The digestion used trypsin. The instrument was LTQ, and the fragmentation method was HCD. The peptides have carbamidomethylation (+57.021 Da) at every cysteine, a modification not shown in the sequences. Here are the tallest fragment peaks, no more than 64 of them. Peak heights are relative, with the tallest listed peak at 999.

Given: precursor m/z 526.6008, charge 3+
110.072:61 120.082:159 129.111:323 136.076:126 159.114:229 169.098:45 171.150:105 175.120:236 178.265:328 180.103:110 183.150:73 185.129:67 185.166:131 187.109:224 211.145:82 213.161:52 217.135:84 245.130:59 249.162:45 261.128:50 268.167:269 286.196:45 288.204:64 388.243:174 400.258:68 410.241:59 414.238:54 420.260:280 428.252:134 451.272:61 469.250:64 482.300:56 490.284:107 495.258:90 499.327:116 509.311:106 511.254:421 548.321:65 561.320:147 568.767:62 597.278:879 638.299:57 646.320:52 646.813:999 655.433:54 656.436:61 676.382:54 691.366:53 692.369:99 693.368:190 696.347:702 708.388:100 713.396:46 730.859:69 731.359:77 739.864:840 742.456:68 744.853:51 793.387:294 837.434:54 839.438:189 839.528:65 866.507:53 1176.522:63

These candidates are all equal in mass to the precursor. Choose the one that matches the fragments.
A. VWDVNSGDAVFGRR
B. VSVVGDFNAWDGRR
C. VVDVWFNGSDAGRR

The answer is VSVVGDFNAWDGRR, option B.

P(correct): 0.99
Labelled peaks: 120.082 imm F, 159.114 a2, 169.098 b2-H2O, 175.120 y1, 187.109 b2, 268.167 b3-H2O, 388.243 y3, 511.254 y8^2, 568.767 y9^2, 597.278 y10^2, 638.299 y11-NH3^2, 646.813 y11^2, 696.347 y12^2, 730.859 y13-H2O^2, 731.359 y13-H2O^2 13C, 739.864 y13^2, 1176.522 y10-NH3
Looks chimeric with: ESEFAAMLR/2 at m/z 527.26, with 288.204 y2, 490.284 y4, 561.320 y5, 708.388 y6, 837.434 y7